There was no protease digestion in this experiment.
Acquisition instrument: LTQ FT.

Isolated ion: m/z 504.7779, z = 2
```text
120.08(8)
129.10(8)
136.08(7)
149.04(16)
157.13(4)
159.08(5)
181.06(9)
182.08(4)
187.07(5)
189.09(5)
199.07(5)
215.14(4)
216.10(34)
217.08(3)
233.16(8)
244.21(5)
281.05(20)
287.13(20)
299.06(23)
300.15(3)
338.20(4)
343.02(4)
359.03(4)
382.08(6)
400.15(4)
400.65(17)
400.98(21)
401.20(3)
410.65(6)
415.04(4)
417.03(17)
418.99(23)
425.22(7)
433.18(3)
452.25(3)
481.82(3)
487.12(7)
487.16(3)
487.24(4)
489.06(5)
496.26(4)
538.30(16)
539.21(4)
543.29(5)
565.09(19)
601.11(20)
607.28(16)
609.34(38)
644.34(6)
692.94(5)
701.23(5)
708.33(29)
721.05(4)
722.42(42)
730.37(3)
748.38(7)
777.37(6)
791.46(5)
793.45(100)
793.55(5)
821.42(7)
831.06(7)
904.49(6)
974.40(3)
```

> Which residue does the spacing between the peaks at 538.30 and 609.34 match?
Measured gap 71.04 versus residue mass 71.04: a match to alanine (A).

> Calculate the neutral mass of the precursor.
In daltons, 1007.541, from (m/z − 1.00728) × 2.

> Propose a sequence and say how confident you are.
SQALAIRSY
Estimated probability: 99%
Could also be: n/a

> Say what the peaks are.
136.08: immonium Y; 182.08: y1+; 199.07: b2-NH3+; 216.10: b2+; 287.13: b3+; 425.22: y3+; 452.25: y8-H2O++; 538.30: y4+; 609.34: y5+; 722.42: y6+; 793.45: y7+; 904.49: y8-NH3+

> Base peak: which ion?
The identity of the m/z 793.45 peak is y7+: the last 7 residues (ALAIRSY), charge 1+.

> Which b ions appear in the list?
b2 and b3.

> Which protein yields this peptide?
Mitochondrial carrier homolog 1 (MTCH1, Q9NZJ7), residues 304 to 312.

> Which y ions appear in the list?
y1, y3, y4, y5, y6 and y7.